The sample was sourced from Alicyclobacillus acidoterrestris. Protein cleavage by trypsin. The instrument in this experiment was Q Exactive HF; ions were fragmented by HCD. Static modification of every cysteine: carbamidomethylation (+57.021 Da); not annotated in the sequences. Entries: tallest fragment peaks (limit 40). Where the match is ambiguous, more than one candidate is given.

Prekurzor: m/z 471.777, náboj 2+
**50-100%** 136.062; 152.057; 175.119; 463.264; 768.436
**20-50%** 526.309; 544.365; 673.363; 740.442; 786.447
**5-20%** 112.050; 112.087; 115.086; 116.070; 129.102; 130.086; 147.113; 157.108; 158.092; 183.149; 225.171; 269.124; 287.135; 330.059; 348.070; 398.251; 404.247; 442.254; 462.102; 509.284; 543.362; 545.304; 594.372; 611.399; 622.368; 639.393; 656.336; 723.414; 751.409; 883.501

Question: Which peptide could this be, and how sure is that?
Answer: RLQQLER
Conf.: very strong
Next best: none

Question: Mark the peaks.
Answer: imm. R-NH3 at 112.087; y1-H2O at 157.108; y1-NH3 at 158.092; y1 at 175.119; y2-NH3 at 287.135; b3 at 398.251; parent-NH3 2+ at 463.264; b4-NH3 at 509.284; b4 at 526.309; y4 at 545.304; a5 at 611.399; b5-NH3 at 622.368; b5 at 639.393; y5-NH3 at 656.336; y5 at 673.363; a6 at 740.442; b6-NH3 at 751.409; b6 at 768.436; y6 at 786.447

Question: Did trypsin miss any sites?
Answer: 1: after R1.

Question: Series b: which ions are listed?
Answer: b3, b4, b5 and b6.

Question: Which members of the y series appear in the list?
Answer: y1, y4, y5 and y6.